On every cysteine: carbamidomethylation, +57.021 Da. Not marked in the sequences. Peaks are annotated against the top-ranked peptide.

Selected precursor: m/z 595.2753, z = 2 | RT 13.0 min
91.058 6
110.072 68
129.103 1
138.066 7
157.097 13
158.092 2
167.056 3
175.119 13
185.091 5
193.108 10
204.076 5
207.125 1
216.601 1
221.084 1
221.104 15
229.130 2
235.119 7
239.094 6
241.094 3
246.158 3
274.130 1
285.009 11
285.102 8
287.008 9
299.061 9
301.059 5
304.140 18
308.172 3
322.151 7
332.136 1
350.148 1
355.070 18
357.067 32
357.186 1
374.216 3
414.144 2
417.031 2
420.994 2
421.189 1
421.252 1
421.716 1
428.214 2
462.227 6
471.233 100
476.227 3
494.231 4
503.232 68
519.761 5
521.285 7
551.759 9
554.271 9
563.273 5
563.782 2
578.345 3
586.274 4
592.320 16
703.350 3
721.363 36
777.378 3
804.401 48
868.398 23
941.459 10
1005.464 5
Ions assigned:
175.119 y1
246.158 y2
374.216 y3
521.285 y4
592.320 y5
721.363 y6
868.398 y7
1005.464 y8
503.232 y8(2+)
551.759 y9(2+)
185.091 b2
322.151 b3
158.092 y1-17
229.130 y2-17
357.186 y3-17
703.350 y6-18
804.401 y7-64
941.459 y8-64
471.233 y8-64(2+)
494.231 y8-18(2+)
519.761 y9-64(2+)
304.140 b3-18
157.097 a2
563.273 precursor-64(2+)
586.274 precursor-18(2+)
207.125 int(PH-28)
235.119 int(PH)
285.102 int(HM[Oxidation])
414.144 int(HM[Oxidation]E)
110.072 Imm-H
Best match: SPHM[Oxidation]EAFQAR (prob. 99%)
Precursor error: +1.2 ppm
From protein: Chaperone protein HtpG (htpG, Q0RIP0)
Residues: 458-467

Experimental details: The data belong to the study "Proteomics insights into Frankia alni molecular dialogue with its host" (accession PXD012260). The sample is from Frankia alni ACN14a. The sample: strain: ACN14a. The digest was prepared with trypsin. Spectra from Q Exactive.